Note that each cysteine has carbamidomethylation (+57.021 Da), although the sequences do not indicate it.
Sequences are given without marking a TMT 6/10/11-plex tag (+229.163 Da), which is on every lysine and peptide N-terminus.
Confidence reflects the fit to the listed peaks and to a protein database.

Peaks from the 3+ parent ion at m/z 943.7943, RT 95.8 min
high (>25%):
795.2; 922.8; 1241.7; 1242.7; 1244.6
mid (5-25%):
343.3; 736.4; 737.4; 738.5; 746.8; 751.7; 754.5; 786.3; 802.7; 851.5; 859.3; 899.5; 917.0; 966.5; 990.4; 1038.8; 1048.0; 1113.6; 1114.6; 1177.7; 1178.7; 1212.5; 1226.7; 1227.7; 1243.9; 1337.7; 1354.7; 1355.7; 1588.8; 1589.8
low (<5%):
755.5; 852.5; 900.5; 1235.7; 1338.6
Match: IPVSQPGM[+15.9949]ADPHQLFDDTSSAQSR (prob. 99%)
Theoretical neutral mass: 2828.3602 Da
Explained intensity: 66%
Bonds covered: 10 of 23
Protein: Protein YIF1B (YIF1B, Q5BJH7)
Location: 25-48
Organism: Homo sapiens
Order not fixed by the main ion series: P2-Q5, P6-D10, T18-R24
Annotation:
y14(2+)	795.2
b10	1241.7
b10 13C	1242.7
y8	851.5
y7	736.4
b17(2+)	1048.0
y11	1226.7
y14-H2O(2+) or y14-NH3(2+)	786.3
y13(2+)	746.8
y10	1113.6
y11 13C	1227.7
y10 13C	1114.6
b5	754.5
b12(2+)	738.5
y9	966.5
y12	1354.7
y12 13C	1355.7
b13(2+)	802.7
y14	1588.8
y12-NH3	1337.7
y7 13C	737.4
b1	343.3
y12-NH3 13C	1338.6
b5 13C	755.5

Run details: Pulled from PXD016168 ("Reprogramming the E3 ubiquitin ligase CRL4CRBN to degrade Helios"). The sample analysed here came from Homo sapiens. enzyme=trypsin. Recorded with CID fragmentation (instrument: Orbitrap Fusion Lumos). Fragment tolerance: 0.5 m/z.